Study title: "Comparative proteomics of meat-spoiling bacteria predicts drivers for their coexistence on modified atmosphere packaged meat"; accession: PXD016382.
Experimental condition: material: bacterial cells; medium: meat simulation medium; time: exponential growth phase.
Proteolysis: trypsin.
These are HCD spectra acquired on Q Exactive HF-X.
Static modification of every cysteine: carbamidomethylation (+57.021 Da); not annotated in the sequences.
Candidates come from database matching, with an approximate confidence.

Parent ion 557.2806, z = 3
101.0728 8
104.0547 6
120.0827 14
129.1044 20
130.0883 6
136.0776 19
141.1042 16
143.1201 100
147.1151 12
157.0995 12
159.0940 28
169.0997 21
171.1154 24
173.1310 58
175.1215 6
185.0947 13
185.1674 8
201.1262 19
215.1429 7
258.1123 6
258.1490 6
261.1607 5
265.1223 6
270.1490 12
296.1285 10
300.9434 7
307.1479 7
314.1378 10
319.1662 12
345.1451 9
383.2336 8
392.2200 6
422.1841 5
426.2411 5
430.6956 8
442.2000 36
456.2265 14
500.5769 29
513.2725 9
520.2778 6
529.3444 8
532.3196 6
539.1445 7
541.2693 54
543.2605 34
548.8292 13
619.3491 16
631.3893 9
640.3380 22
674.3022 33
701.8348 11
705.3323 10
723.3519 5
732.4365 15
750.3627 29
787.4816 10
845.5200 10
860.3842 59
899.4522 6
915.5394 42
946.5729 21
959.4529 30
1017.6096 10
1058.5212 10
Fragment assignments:
  101.0728 immonium Q
  104.0547 immonium M
  129.1044 y1-18
  130.0883 y1-17
  143.1201 a2
  147.1151 y1
  159.0940 immonium W
  171.1154 b2
  296.1285 internal-PSE-18
  314.1378 internal-PSE
  319.1662 y3
  345.1451 internal-SEQ
  422.1841 y7-17^2+
  430.6956 y7^2+
  442.2000 internal-PSEQ
  456.2265 y4
  500.5769 y13^3+
  541.2693 internal-PSEQV
  543.2605 y5
  640.3380 internal-PSEQVV
  674.3022 y6
  701.8348 y12^2+
  750.3627 y13^2+
  860.3842 y7
  959.4529 y8
  1058.5212 y9
Proposed peptide: GLPSEQVVWMSHGDK (firm, 99%)
Chemical formula: C73H112N20O23S; Calculated mass: 1668.7930 Da; Share of listed intensity explained: 57%; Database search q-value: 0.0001; Protein: GMP synthase [glutamine-hydrolyzing] (guaA, A0A1D2LS55); Protein positions: 121-135; Neutral mass: 1668.820 Da; Order not fixed by the main ion series: G1-L2, S4-Q6, G13-D14